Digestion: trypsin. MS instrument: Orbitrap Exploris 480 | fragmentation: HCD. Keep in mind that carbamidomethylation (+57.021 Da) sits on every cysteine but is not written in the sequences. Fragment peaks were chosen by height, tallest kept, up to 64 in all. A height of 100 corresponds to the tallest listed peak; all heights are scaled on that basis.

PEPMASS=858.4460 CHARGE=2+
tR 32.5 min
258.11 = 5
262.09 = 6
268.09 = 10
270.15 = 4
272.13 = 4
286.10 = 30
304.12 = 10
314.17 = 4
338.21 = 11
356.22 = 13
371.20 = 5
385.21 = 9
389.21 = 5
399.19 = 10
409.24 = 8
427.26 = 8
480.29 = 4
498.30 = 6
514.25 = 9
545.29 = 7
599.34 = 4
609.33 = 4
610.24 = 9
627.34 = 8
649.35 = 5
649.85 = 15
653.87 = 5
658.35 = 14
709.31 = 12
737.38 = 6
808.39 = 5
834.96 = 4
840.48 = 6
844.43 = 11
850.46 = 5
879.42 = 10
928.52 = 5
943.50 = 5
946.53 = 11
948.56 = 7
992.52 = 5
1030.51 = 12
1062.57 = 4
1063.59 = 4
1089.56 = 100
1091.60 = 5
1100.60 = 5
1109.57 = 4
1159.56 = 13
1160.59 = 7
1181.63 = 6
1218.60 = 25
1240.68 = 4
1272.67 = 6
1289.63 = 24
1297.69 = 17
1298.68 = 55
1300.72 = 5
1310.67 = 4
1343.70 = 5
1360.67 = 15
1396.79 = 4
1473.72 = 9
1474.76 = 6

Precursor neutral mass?
1714.877 Da, which is the difference m/z − 1.00728 multiplied by 2.

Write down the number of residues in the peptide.
16 residues.

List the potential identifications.
ELLAAEPIAVVGMSCR
Confidence: near certain, 99%
Other candidates: nothing close

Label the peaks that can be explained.
y10+	1089.56
y11+	1218.60
y12+	1289.63
y13+	1360.67
b3+	356.22
y6+	709.31
b3-H2O+	338.21
y8+	879.42
y5+	610.24
int LAAE	385.21
b4+	427.26
b4-H2O+	409.24
b6+	627.34
y10++	545.29
y14++	737.38
b5+	498.30
y9+	992.52
y7+	808.39
a6+	599.34
int AAE	272.13
b5-H2O+	480.29
b6-H2O+	609.33

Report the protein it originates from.
Polyketide synthase (MXAN_4297, Q1D4F1), residues 28 to 43.

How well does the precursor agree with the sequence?
We calculate m/z 858.4446, so the error is +1.7 ppm.